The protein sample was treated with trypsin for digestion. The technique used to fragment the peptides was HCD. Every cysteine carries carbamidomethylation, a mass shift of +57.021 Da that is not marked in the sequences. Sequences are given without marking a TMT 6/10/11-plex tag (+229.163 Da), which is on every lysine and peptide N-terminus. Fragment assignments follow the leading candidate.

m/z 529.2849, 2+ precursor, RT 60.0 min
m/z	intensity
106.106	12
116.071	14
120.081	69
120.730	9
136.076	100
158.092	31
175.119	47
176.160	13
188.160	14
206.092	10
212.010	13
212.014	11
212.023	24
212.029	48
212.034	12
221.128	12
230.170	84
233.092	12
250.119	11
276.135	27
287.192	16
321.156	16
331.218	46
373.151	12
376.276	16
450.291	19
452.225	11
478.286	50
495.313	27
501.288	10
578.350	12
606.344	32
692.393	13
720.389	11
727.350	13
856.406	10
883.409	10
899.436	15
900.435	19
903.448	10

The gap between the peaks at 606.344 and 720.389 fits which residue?
With a residue mass of 114.043, asparagine (N) matches the gap of 114.045.

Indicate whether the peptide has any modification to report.
The answer is no.

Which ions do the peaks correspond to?
m/z 120.081: imm F
m/z 136.076: imm Y
m/z 158.092: y1-NH3+
m/z 175.119: y1+
m/z 230.170: intact tag
m/z 287.192: b1+
m/z 321.156: y2-NH3+
m/z 452.225: y3+
m/z 578.350: a4+
m/z 606.344: b4+
m/z 692.393: a5+
m/z 720.389: b5+

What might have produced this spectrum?
GATFNYR (0.85)